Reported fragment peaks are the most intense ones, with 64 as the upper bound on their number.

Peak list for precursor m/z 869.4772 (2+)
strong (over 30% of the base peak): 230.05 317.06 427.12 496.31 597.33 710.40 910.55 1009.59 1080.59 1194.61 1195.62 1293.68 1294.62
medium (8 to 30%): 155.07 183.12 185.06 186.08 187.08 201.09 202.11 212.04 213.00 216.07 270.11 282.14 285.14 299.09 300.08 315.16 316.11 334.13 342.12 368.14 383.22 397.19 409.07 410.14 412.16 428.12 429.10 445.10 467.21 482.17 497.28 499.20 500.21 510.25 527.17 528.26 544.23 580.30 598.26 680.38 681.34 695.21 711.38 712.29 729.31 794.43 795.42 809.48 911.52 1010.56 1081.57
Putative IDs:
1) DNSQVNAVTVLTLLDK[Label:13C(6)15N(2)], probability 0.99
PTMs: a heavy SILAC label on K16 | Calculated mass: 1736.9400 Da | Error: -0.1 ppm | Intensity explained: 68% | Bond coverage: 14 of 15 | Source protein: Caveolae-associated protein 2 (CAVIN2, O95810) | Precursor neutral mass: 1736.940 Da | Stretches of unproven order: D1-N2
Annotated peaks: 1194.61 y11, 910.55 y8, 230.05 b2, 1195.62 y11+i, 1009.59 y9, 1293.68 y12, 597.33 y5, 710.40 y6, 1080.59 y10, 427.12 b4-H2O, 317.06 b3, 496.31 y4, 1294.62 y12+i, 299.09 b3-H2O, 383.22 y3, 911.52 y8+i, 270.11 y2, 1010.56 y9+i, 445.10 b4, 544.23 b5, 711.38 y6+i, 809.48 y7, 1081.57 y10+i, 212.04 b2-H2O, 598.26 y5+i, 527.17 b5-NH3, 497.28 y4+i, 729.31 b7, 202.11 a2, 155.07 y1, 580.30 y5-NH3

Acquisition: Sample source (organism): Homo sapiens. Mass spectrometer used: Orbitrap Fusion. Fragment m/z values are accurate only to about 0.5.